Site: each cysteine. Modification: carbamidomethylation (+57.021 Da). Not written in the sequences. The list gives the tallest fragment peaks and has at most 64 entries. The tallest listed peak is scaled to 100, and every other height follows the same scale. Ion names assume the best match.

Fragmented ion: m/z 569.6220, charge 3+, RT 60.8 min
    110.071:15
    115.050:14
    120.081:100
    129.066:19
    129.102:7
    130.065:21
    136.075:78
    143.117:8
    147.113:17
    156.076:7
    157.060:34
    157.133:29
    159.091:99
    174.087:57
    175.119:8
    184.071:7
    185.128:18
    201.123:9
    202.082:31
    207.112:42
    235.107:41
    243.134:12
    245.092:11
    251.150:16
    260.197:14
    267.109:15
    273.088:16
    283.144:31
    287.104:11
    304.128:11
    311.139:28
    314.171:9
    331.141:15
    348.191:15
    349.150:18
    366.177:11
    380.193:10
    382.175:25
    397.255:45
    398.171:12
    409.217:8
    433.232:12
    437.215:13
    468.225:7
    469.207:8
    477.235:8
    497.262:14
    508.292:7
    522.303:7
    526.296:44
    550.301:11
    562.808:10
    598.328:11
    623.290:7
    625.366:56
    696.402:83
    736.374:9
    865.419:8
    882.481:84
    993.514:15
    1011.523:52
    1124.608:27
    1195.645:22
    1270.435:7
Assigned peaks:
y1+ +K: 147.113
y2+ +L: 260.197
y3+ +H: 397.255
y4+ +E: 526.296
y5+ +V: 625.366
y6+ +A: 696.402
y7+ +W: 882.481
y8+ +E: 1011.523
y9+ +L: 1124.608
y9++: 562.808
y10+ +A: 1195.645
y10++: 598.328
b2+ +NS: 202.082
b3+ +F: 349.150
y1-H2O+: 129.102
y4-H2O+: 508.292
y7-NH3++: 433.232
y8-H2O+: 993.514
y8-H2O++: 497.262
b2-H2O+: 184.071
b3-H2O+: 331.141
a2+: 174.087
int(AL-CO): 157.133
int(AL): 185.128
int(SF-CO): 207.112
int(SF): 235.107
int(LE): 243.134
int(HL): 251.150
int(EH): 267.109
int(FY-CO): 283.144
int(FY): 311.139
int(ALE): 314.171
int(YAL): 348.191
int(VEH): 366.177
int(EHL): 380.193
int(FYA): 382.175
int(SFY): 398.171
int(AVEH): 437.215
int(SFYA): 469.207
int(YALE): 477.235
imm H: 110.071
imm F: 120.081
imm Y: 136.075
imm W: 159.091
Best hit: NSFYALEWAVEHLK (0.99)
Chemical formula: C81H115N19O22
Monoisotopic mass: 1705.8464 Da
Mass error: -1.3 ppm
Explained intensity: 85%
Precursor neutral mass: 1705.844 Da
Order not fixed by the main ion series: N1-S2

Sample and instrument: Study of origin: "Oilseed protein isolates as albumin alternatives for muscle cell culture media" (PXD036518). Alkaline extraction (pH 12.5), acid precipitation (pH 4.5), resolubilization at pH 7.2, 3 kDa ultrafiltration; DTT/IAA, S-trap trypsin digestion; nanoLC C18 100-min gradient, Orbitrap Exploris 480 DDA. The sample: organism: Brassica napus; material: rapeseed protein isolate; extract: alkaline extraction, acid precipitation, soluble at pH 7.2, ultrafiltration 3 kDa. Proteins were digested with trypsin. The fragmentation method was HCD, and the measurements were made on Orbitrap Exploris 480.